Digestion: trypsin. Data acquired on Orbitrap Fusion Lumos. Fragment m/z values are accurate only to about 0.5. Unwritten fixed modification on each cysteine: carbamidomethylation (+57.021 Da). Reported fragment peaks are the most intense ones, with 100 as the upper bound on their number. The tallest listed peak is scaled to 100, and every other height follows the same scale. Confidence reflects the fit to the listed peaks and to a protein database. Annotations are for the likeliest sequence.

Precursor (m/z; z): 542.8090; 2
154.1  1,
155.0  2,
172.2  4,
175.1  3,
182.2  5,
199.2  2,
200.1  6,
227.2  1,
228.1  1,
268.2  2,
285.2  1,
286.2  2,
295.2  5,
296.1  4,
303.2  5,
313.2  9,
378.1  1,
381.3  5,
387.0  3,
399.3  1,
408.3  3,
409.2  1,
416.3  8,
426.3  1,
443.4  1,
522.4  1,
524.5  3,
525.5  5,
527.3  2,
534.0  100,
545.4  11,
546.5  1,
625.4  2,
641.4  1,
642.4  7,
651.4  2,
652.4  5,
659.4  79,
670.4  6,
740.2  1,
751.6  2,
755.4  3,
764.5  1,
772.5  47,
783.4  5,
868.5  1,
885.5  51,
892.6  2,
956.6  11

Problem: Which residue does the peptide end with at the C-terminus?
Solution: It is arginine (R).

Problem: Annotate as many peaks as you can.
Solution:
175.1 y1+
303.2 y2+
416.3 y3+
545.4 y4+
659.4 y5+
772.5 y6+
387.0 y6++
885.5 y7+
956.6 y8+
200.1 b2+
313.2 b3+
426.3 b4+
642.4 y5-NH3+
755.4 y6-NH3+
182.2 b2-H2O+
295.2 b3-H2O+
408.3 b4-H2O+
651.4 b6-H2O+
652.4 b6-NH3+
172.2 a2+
534.0 p-H2O++
546.5 y4+ isotope

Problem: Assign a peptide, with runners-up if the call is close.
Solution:
1) QALINEIQR	firm, 99%

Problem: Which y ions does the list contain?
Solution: y1, y2, y3, y4, y5, y6, y7 and y8.

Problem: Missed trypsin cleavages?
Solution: There are none.

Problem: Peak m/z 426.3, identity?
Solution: m/z 426.3, ion b4+, the first 4 residues (QALI), charge 1+.

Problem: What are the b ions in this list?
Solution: b2, b3 and b4.